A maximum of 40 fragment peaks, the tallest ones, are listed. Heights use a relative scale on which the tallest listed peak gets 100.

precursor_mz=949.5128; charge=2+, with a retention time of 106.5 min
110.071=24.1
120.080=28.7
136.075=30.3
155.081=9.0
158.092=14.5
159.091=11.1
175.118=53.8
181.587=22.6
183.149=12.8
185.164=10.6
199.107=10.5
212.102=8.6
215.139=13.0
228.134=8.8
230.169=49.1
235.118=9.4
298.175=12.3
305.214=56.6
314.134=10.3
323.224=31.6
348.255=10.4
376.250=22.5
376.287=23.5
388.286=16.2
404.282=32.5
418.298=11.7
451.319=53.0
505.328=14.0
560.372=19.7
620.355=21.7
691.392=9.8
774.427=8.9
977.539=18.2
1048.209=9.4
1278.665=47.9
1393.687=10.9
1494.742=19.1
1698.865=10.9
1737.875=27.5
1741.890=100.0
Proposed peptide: (+304.21)-VTDATETTITISWR
Conf.: 0.90
Calculated monoisotopic mass: 1897.0117 Da
Error: -0.4 ppm
From protein: Fibronectin (Fn1, P11276)
Location: 1912-1925
Measured neutral mass: 1897.011 Da
Order not fixed by the main ion series: T5-E6, T7-W13
Identified fragments:
- 158.092: y1-NH3
- 159.091: imm. W
- 175.118: y1
- 305.214: tag ion
- 376.287: a1
- 404.282: b1
- 505.328: b2
- 620.355: b3
- 691.392: b4
- 774.427: b5-H2O
- 977.539: y8
- 1278.665: y11
- 1393.687: y12
- 1494.742: y13

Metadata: Biological source: Mus musculus. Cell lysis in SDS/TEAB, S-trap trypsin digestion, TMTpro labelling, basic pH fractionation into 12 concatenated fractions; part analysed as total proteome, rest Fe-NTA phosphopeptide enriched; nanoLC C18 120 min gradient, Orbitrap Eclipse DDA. Recorded for this sample: material: chondrocytes; extract: total protein (unenriched); fraction: 02. The proteins were cleaved with trypsin.